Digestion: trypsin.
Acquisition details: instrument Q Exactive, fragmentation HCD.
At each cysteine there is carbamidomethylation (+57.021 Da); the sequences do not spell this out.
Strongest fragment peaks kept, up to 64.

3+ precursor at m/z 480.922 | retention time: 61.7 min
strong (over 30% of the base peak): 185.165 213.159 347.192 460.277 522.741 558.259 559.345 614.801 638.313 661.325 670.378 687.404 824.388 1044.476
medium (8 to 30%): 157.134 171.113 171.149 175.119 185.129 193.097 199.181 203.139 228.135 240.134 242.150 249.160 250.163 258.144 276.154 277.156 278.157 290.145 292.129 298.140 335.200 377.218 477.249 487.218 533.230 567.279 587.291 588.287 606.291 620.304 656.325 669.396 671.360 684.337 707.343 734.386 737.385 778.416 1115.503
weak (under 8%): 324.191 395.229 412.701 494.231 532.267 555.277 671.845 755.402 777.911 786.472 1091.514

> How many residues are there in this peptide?
Length: 12 residues.

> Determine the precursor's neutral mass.
1439.744 Da, where the mass equals 3 times (m/z − 1.00728).

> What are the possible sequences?
VILAGYYKNEDR (99%)

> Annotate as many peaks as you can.
175.119 → y1 +R
290.145 → y2 +D
533.230 → y4 +NE
661.325 → y5 +K
824.388 → y6 +Y
412.701 → y6++
494.231 → y7++ +Y
1044.476 → y8 +G
522.741 → y8++
1115.503 → y9 +A
558.259 → y9++
614.801 → y10++ +L
213.159 → b2 +VI
606.291 → y10-NH3++
185.165 → a2
157.134 → int. LA-CO
185.129 → int. LA
242.150 → int. LAG
292.129 → int. AGY
487.218 → int. KNED
Probably mixed in: EKTPEAVQVLAEK/3 at m/z 481.27, with b2 258.144, y2 276.154, y3 347.192, y4 460.277, y5 559.345, b6 656.325, y6 687.404, y7 786.472